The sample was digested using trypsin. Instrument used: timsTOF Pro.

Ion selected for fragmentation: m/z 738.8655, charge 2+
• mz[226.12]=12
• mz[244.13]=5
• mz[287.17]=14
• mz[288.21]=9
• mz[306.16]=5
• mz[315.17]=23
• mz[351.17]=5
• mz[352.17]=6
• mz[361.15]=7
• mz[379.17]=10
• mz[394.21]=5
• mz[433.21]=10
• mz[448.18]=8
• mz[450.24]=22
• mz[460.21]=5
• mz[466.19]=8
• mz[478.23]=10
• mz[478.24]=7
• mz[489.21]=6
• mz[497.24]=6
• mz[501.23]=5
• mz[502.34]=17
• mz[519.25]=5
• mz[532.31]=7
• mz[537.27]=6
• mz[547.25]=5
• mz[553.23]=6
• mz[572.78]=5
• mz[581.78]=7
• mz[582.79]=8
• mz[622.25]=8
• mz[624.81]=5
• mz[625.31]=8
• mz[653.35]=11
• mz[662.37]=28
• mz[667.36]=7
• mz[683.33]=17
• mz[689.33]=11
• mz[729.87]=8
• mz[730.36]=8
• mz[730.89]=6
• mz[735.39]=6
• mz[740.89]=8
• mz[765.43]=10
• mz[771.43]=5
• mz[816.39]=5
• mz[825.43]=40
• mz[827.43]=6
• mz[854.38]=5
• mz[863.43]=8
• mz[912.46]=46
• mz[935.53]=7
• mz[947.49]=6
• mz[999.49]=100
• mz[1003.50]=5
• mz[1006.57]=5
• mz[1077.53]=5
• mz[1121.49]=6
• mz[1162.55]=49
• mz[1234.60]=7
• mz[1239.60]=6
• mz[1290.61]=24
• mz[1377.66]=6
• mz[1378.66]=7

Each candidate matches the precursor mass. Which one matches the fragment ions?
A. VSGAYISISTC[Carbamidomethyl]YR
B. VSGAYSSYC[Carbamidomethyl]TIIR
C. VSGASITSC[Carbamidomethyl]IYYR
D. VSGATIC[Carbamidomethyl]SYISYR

It's B: VSGAYSSYC[Carbamidomethyl]TIIR.

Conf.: 99%
Peak labels: b3-18 at 226.12, b3 at 244.13, a4 at 287.17, y2 at 288.21, b4 at 315.17, a5 at 450.24, b5-18 at 460.21, b5 at 478.23, y4 at 502.34, b6-18 at 547.25, y9-18(2+) at 572.78, y9(2+) at 581.78, y5 at 662.37, y12(2+) at 689.33, precursor-17(2+) at 730.36, y6 at 825.43, y7 at 912.46, y8 at 999.49, y9 at 1162.55, y11 at 1290.61, y12 at 1377.66, y12 isotope at 1378.66